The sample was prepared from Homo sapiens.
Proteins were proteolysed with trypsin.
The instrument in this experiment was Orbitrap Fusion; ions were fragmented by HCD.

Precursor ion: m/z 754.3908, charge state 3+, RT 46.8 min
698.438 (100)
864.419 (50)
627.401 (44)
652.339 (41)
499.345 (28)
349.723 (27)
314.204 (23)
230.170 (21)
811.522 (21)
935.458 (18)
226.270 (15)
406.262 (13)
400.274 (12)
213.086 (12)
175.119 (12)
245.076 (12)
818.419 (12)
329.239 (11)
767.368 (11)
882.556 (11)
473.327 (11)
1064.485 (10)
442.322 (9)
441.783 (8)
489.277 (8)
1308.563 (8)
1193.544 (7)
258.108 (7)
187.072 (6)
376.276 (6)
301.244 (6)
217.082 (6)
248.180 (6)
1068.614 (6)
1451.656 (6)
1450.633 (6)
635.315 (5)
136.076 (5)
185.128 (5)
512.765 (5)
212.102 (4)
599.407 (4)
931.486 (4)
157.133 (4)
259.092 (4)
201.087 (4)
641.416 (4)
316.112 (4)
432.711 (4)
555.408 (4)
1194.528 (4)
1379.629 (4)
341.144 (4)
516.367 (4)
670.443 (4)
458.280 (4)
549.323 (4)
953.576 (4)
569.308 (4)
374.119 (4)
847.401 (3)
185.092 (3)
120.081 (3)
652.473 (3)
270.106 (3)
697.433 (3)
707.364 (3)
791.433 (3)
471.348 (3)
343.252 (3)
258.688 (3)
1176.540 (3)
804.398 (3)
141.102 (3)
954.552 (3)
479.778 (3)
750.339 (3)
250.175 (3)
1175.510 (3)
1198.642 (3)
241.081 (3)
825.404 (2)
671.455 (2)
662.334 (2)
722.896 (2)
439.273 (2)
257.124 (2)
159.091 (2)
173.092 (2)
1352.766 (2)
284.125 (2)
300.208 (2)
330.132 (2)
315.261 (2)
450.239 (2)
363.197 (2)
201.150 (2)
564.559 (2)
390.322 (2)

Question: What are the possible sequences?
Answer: [TMT6plex]-VAVQAIAADEEAPDYGSGIR
Chance of being right: 0.99

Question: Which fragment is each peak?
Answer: y1+ at 175.119, y5+ at 489.277, y6+ at 652.339, y7+ at 767.368, y8+ at 864.419, y8++ at 432.711, y9+ at 935.458, y10+ at 1064.485, y11+ at 1193.544, y12+ at 1308.563, y13+ at 1379.629, y14+ at 1450.633, b1+ at 329.239, b2+ at 400.274, b3+ at 499.345, b4+ at 627.401, b5+ at 698.438, b6+ at 811.522, b7+ at 882.556, b9+ at 1068.614, y6-NH3+ at 635.315, y7-NH3+ at 750.339, y8-NH3+ at 847.401, y11-H2O+ at 1175.510, a1+ at 301.244, a3+ at 471.348, a4+ at 599.407, a5+ at 670.443, int AI-CO at 157.133, int EA-CO at 173.092, int PD-CO at 185.092, int AI at 185.128, int AD at 187.072, int EA at 201.087, int PD at 213.086, int DE-CO at 217.082, int EE-H2O at 241.081, int DE at 245.076, int AAD at 258.108, int EE at 259.092, int APD at 284.125, int ADE at 316.112, int DEE at 374.119, imm. Y at 136.076, intact tag at 230.170

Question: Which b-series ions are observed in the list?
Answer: b1, b2, b3, b4, b5, b6, b7 and b9.

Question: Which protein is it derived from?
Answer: Kinesin-like protein KIF1B (KIF1B, O60333), residues 1008 to 1027.

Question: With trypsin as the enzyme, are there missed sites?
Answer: It has none.